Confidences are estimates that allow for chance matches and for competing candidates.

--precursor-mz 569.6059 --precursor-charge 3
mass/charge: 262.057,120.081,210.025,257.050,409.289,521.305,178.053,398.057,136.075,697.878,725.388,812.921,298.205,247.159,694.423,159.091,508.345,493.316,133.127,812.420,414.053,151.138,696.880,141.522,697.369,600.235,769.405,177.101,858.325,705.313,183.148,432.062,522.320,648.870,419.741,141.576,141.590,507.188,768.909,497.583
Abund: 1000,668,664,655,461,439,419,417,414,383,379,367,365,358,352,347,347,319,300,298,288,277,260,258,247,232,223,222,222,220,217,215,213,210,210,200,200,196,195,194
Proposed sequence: GFHC(+57.02)ESSAHWPIFK(+4.03)
Match confidence: toss-up
Precursor neutral mass: 1705.796 Da
Peak labels:
120.081  immonium F
133.127  y(1)-H2O
151.138  y(1)
159.091  immonium W
177.101  a(2)
298.205  y(2)
508.345  y(4)
600.235  b(10)++
694.423  y(5)
705.313  b(12)++
858.325  b(8)-H2O

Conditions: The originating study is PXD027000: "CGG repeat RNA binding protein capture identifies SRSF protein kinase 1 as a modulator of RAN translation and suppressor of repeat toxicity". Taxon: Homo sapiens. Recorded for this sample: strain: HEK293T; material: cells; extract: FLAG pull-down of PP7-tagged RNA. The proteins underwent trypsin digestion. Spectra were recorded on Orbitrap Fusion using HCD fragmentation.